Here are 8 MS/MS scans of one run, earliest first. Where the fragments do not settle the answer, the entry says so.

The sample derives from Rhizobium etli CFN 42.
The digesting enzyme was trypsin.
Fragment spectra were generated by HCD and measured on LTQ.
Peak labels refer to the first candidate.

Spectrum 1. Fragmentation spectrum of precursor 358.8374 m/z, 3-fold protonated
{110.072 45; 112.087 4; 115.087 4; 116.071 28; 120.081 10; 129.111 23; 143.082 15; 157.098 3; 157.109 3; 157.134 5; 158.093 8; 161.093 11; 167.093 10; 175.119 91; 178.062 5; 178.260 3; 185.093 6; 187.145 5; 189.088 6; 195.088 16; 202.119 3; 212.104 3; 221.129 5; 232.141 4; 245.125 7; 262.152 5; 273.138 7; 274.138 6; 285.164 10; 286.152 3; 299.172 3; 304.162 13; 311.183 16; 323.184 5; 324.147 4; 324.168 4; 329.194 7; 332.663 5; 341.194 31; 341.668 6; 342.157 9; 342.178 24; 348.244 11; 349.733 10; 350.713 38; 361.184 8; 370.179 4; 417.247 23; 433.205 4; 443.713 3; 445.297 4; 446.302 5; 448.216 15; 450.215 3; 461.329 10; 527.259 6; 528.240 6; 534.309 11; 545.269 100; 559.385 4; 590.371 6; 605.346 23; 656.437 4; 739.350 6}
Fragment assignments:
545.269: y5
175.119: y1
110.072: immonium H
195.088: internal-GH
448.216: y4
304.162: y2
161.093: a2
120.081: immonium F
167.093: internal-GH-CO
342.157: internal-FGH
158.093: y1-NH3
361.184: y3
273.138: y5 2+
341.668: y6 2+
185.093: internal-PS
528.240: y5-NH3
527.259: y5-H2O
189.088: b2
739.350: y7
332.663: y6-H2O 2+
370.179: y7 2+
112.087: immonium R-NH3
157.109: y1-H2O
443.713: y8 2+
157.098: internal-PS-CO
286.152: y2-H2O
Peptide call: STFGHPSGER
Posterior probability: 99%
Elemental formula: C45H67N15O16; Matched intensity: 52%; Bonds covered: 8 of 9; Observed mass: 1073.490 Da

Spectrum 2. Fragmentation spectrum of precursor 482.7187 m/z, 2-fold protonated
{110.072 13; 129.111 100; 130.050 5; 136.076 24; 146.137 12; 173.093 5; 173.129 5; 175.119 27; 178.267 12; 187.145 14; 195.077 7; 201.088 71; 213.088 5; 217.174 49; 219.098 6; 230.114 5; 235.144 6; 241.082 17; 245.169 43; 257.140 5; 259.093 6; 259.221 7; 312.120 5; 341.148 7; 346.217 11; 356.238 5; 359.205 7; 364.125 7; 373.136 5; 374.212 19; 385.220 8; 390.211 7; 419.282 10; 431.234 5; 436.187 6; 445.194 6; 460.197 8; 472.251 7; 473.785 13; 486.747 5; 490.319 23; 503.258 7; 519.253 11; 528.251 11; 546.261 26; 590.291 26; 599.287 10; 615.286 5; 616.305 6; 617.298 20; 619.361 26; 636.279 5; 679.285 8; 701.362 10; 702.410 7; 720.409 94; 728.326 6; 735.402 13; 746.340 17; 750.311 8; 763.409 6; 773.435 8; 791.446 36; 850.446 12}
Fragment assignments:
201.088: b2
175.119: y1
519.253: y4
390.211: y3
173.093: a2
Peptide call: AENEESQR at M+2
Posterior probability: 40%
Observed mass: 963.423 Da (M+2 peak)

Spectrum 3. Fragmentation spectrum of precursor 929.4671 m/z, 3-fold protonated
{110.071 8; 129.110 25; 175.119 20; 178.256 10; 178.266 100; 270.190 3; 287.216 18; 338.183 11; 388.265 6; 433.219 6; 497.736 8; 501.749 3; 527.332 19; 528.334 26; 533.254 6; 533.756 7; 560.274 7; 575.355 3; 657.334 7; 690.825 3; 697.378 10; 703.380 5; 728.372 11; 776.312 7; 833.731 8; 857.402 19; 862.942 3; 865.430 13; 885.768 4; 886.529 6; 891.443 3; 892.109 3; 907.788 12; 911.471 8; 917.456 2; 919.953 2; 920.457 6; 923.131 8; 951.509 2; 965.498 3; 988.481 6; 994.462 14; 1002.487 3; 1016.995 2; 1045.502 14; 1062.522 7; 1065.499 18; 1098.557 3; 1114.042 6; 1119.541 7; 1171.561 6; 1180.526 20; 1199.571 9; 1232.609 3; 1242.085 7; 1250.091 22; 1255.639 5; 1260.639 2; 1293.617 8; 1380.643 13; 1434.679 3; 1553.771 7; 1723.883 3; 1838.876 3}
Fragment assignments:
175.119: y1
865.430: y8
907.788: precursor-CH4SO 3+
728.372: y7
110.071: immonium H
657.334: y6
433.219: y8 2+
1255.639: y23 2+
1002.487: y9
501.749: y9 2+
1232.609: b23-H2O 2+
917.456: b8-CH4SO
Peptide call: M(ox)QSEVAYRPVLGTAYTHHAGQAPER at M+1
Posterior probability: 85%
Elemental formula: C120H185N37O38S; Matched intensity: 15%; Bonds covered: 6 of 24; Observed mass: 2785.379 Da (M+1 peak)

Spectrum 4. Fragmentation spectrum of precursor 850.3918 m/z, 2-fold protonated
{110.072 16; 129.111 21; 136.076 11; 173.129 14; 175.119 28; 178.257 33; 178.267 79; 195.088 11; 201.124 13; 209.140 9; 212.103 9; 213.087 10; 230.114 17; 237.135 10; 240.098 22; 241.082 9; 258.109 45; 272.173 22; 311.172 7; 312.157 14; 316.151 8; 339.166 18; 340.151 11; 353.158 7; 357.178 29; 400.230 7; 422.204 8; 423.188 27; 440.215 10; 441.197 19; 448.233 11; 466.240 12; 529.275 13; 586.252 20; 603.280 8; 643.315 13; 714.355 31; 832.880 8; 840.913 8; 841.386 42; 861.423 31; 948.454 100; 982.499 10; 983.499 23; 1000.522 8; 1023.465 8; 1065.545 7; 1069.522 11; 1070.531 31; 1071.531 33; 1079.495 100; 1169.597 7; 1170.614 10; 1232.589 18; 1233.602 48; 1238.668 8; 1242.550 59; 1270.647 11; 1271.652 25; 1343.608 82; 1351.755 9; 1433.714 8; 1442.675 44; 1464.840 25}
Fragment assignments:
1079.495: y9
948.454: y8
1343.608: y11
1242.550: y10
258.109: b2
1442.675: y12
841.386: precursor-H2O 2+
714.355: y6
861.423: y7
357.178: b3
175.119: y1
240.098: b2-H2O
272.173: y2
441.197: b4-NH3
339.166: b3-H2O
230.114: a2
173.129: internal-VT-CO
529.275: y4
643.315: y5
201.124: internal-VT
136.076: immonium Y
340.151: b3-NH3
440.215: b4-H2O
241.082: b2-NH3
603.280: b5-H2O
400.230: y3
Peptide call: QEVTYMSFANQ(deam)QPR
Posterior probability: 90%
Elemental formula: C73H110N20O25S; Matched intensity: 56%; Bonds covered: 12 of 13; Observed mass: 1698.769 Da

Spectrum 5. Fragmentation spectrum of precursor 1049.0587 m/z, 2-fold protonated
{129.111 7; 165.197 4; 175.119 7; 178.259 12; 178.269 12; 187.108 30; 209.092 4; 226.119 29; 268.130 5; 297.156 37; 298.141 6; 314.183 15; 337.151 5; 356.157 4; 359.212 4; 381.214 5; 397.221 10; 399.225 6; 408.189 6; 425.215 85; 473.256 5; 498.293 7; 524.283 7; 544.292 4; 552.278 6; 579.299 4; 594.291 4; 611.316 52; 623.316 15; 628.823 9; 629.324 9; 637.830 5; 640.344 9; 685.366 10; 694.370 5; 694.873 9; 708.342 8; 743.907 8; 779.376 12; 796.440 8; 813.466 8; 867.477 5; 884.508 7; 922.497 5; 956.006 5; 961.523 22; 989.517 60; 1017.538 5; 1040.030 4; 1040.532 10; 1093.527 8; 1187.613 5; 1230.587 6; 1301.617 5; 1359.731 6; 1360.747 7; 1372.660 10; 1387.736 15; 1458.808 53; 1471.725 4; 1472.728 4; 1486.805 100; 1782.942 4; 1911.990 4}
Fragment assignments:
1486.805: b14
425.215: internal-PQAQ
989.517: b9
1458.808: a14
611.316: y6
297.156: y3-H2O
187.108: y2
226.119: internal-PQ
961.523: a9
1387.736: b13
779.376: b7
685.366: b13-H2O 2+
1040.532: precursor-NH3 2+
629.324: b12-H2O 2+ isotope
628.823: b12-H2O 2+
743.907: b14 2+
708.342: b6
498.293: internal-PTSLV
1359.731: a13
399.225: internal-IPTS
298.141: y3-NH3
956.006: b18 2+
637.830: b12 2+
1187.613: b11
694.370: b13 2+
594.291: y6-NH3
1782.942: b17
579.299: b5
Peptide call: GHLRDEAPIPTSLVPQAQPA
Posterior probability: 99%
Elemental formula: C92H149N27O29; Matched intensity: 72%; Bonds covered: 10 of 19; Observed mass: 2096.103 Da

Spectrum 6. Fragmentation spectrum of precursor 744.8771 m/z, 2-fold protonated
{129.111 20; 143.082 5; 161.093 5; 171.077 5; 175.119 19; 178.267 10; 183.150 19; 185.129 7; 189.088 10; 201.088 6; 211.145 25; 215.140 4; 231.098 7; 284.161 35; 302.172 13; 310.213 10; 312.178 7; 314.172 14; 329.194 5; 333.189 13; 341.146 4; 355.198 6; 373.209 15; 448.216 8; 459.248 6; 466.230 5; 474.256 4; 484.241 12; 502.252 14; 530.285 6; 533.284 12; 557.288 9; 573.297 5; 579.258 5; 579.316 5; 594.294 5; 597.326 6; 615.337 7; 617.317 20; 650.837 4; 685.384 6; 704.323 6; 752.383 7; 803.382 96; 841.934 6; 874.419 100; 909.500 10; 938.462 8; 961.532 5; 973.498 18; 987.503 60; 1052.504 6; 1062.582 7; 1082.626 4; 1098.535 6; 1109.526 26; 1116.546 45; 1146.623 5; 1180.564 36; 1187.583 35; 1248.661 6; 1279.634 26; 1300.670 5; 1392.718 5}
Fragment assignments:
874.419: y8
803.382: y7
987.503: y9
1116.546: y10
284.161: b3-H2O
1187.583: y11
617.317: y5
175.119: y1
373.209: b4
502.252: b5
314.172: internal-LAE
302.172: b3
484.241: b5-H2O
189.088: b2
615.337: b6
312.178: y2
185.129: internal-LA
597.326: b6-H2O
530.285: y4
355.198: b4-H2O
201.088: internal-AE
459.248: y3
1098.535: y10-H2O
1300.670: y12
161.093: a2
594.294: y11 2+
171.077: b2-H2O
215.140: internal-TL
474.256: a5
650.837: y12 2+
Peptide call: STLAELAGESAFHR
Posterior probability: 99%
Elemental formula: C64H101N19O22; Matched intensity: 62%; Bonds covered: 11 of 13; Observed mass: 1487.740 Da

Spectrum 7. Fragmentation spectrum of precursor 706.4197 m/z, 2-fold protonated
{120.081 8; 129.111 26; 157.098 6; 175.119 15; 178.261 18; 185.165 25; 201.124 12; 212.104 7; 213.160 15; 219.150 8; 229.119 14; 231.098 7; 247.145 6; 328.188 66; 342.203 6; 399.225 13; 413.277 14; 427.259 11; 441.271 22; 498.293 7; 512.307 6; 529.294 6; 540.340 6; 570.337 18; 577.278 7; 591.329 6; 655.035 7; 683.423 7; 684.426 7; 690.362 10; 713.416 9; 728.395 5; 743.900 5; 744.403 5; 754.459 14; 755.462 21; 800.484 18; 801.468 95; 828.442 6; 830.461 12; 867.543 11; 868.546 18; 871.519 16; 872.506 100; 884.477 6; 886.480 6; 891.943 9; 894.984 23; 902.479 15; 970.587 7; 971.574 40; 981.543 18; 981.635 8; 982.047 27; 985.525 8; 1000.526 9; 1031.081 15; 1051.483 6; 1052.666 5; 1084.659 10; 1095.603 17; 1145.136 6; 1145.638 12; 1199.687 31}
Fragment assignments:
755.462: y8 isotope
868.546: y9 isotope
570.337: y6
175.119: y1
754.459: y8
867.543: y9
684.426: y7 isotope
683.423: y7
212.104: b3-H2O
Peptide call: GATEALIAIPGGAIR at M+2
Posterior probability: 70%
Observed mass: 1410.825 Da (M+2 peak)

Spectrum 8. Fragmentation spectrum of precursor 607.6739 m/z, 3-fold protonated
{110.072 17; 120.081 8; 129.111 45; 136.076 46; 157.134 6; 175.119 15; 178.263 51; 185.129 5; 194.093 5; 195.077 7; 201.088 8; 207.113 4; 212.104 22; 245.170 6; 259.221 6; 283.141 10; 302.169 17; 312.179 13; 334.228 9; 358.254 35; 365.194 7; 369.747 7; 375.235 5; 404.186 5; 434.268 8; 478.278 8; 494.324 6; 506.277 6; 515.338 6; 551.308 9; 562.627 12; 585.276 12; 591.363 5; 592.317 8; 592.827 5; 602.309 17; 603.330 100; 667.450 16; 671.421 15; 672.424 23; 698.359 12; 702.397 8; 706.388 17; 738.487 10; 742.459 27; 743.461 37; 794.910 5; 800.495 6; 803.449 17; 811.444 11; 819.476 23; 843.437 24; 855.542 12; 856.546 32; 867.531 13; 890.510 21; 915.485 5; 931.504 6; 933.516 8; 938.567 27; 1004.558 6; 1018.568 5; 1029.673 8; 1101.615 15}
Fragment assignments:
603.330: y5
819.476: b7
890.510: b8
803.449: y7
110.072: immonium H
302.169: y5 2+
706.388: b6
1101.615: b10-H2O
175.119: y1
551.308: b10-H2O 2+
478.278: b4
702.397: y6
365.194: b3
931.504: y8
506.277: y4
591.363: b5
1018.568: b9
375.235: y3
Peptide call: NIHIIDLAQTVPMLSR
Posterior probability: 99%
Elemental formula: C80H137N23O23S; Matched intensity: 31%; Bonds covered: 12 of 15; Observed mass: 1820.000 Da